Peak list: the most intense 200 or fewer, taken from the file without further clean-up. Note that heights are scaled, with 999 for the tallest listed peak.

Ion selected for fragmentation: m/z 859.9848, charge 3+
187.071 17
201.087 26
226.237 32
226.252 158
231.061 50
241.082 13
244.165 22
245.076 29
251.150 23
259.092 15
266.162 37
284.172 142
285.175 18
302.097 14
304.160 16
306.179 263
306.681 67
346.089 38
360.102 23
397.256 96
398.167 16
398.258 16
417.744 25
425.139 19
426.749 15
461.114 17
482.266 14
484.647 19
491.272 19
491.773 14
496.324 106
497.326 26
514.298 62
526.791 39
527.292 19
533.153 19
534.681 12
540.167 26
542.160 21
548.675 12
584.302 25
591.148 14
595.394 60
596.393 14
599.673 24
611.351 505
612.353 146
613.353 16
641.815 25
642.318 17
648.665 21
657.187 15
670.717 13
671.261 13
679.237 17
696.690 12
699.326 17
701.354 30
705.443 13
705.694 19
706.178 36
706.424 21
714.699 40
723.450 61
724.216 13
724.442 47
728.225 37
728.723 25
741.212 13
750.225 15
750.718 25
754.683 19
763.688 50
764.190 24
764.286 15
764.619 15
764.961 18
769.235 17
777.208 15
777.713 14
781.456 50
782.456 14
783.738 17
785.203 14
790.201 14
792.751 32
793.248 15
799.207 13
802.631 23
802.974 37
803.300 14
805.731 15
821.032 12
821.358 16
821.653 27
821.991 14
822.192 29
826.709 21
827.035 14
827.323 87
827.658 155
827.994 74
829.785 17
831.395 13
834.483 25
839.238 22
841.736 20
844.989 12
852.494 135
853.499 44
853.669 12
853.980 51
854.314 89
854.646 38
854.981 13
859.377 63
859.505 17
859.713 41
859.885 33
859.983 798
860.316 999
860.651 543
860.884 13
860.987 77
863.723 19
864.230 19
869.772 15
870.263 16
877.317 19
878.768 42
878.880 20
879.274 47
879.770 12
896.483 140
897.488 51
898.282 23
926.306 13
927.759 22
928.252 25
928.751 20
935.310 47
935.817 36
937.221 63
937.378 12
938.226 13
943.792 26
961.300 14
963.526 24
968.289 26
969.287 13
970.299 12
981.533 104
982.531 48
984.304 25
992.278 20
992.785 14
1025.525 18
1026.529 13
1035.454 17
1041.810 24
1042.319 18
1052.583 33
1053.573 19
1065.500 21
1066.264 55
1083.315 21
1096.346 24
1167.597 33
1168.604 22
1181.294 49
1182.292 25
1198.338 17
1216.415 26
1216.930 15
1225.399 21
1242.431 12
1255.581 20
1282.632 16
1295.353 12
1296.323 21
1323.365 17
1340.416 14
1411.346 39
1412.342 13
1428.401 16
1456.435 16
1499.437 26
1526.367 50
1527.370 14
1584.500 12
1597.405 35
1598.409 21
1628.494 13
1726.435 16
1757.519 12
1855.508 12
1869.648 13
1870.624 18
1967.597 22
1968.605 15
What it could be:
1. KDGES(ph)GDES(ph)EEDDEDGLPPLER (confidence 99%)
Mods: phosphorylation on S5 and phosphorylation on S9 | Monoisotopic mass: 2576.9317 Da | Precursor error: +0.3 ppm | Bonds covered: 10 of 21 | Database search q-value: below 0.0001 | Neutral mass: 2576.933 Da
Peak assignments:
860.316  parent^3 M+1
859.983  parent^3
860.651  parent^3 M+2
611.351  y5
306.179  y5^2
827.658  parent-H3PO4^3 M+1
612.353  y5 M+1
896.483  y8
854.314  parent-NH3^3
827.323  parent-H3PO4^3
860.987  parent^3 M+3
827.994  parent-H3PO4^3 M+2
306.681  y5^2 M+1
514.298  y4
897.488  y8 M+1
853.980  parent-H2O^3
781.456  y7
935.310  b17-H3PO4^2
879.274  b16-H3PO4^2 M+1
878.768  b16-H3PO4^2
854.646  parent-NH3^3 M+1
728.225  b13-H3PO4^2
935.817  b17-H3PO4^2 M+1
792.751  b14-H3PO4^2
1216.415  y21-H2O^2
728.723  b13-H3PO4^2 M+1
928.252  b16^2 M+1
984.304  b17^2
1096.346  b10-H3PO4
360.102  int. EDD
898.282  b8
1967.597  b17
927.759  b16^2
706.424  y6-H2O
1225.399  b11-H3PO4
841.736  b14^2
928.751  b16^2 M+2
1255.581  y11
1025.525  y9
769.235  b7
1323.365  b11
304.160  y2
613.353  y5 M+2
1968.605  b17 M+1
793.248  b14-H3PO4^2 M+1
777.208  b13^2
777.713  b13^2 M+1
1340.416  b12-H3PO4
782.456  y7 M+1
302.097  int. DGE
670.717  b12-H3PO4^2
854.981  parent-NH3^3 M+2
1026.529  y9 M+1
671.261  b7-H3PO4
879.770  b16-H3PO4^2 M+2
548.675  b10-H3PO4^2

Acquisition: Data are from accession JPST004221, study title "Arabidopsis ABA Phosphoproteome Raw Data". Source organism: Arabidopsis thaliana. Experimental condition: strain: Col-0; genotype: wild type; material: root; treatment: abscisic acid (ABA); dose: 50 µM; time: 0 min; extract: phosphopeptide enrichment (HAMMOC). Enzymatic digestion was performed using trypsin. Measured on Q Exactive (HCD).